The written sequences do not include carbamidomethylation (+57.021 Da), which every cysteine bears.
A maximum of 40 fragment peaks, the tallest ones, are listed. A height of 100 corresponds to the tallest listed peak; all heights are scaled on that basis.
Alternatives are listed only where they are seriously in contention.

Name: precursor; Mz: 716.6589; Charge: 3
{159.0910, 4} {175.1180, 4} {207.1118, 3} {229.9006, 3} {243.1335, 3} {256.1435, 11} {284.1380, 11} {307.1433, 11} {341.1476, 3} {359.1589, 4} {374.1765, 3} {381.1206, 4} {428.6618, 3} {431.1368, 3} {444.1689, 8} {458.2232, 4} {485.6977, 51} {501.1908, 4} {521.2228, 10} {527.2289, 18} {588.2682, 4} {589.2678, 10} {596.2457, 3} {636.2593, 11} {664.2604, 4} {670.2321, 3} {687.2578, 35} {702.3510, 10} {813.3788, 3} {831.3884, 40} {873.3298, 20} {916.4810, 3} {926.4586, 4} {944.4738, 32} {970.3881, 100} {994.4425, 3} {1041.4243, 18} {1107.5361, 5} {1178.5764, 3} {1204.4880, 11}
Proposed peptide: DKDVMLEIYAPWCGYCK (near certain, 99%)
Error: +1.1 ppm | Bonds covered: 12 of 16 | From protein: Protein disulfide-isomerase (TGGT1_211680, A0A125YQI9) | Species: Toxoplasma gondii | Observed mass: 2146.955 Da | Residues whose order the peaks leave open: D1-D3, G14-Y15, C16-K17
Explained peaks:
159.0910,imm W
243.1335,internal-LE
256.1435,internal-PW-CO
284.1380,internal-PW
307.1433,y2
341.1476,b3-H2O
359.1589,b3
374.1765,internal-MLE
381.1206,internal-CGY
428.6618,y6-NH3++
444.1689,internal-PWC
458.2232,b4
485.6977,y7++
501.1908,internal-PWCG
521.2228,y8++
527.2289,y4
589.2678,b5
670.2321,y5-NH3
687.2578,y5
702.3510,b6
813.3788,b7-H2O
831.3884,b7
873.3298,y6
916.4810,a8
926.4586,b8-H2O
944.4738,b8
970.3881,y7
1041.4243,y8
1107.5361,b9
1178.5764,b10
1204.4880,y9

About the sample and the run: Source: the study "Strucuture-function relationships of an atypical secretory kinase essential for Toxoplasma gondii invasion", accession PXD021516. The sample analysed here came from Toxoplasma gondii GT1. Protease used: trypsin. Instrument of acquisition: Q Exactive Plus.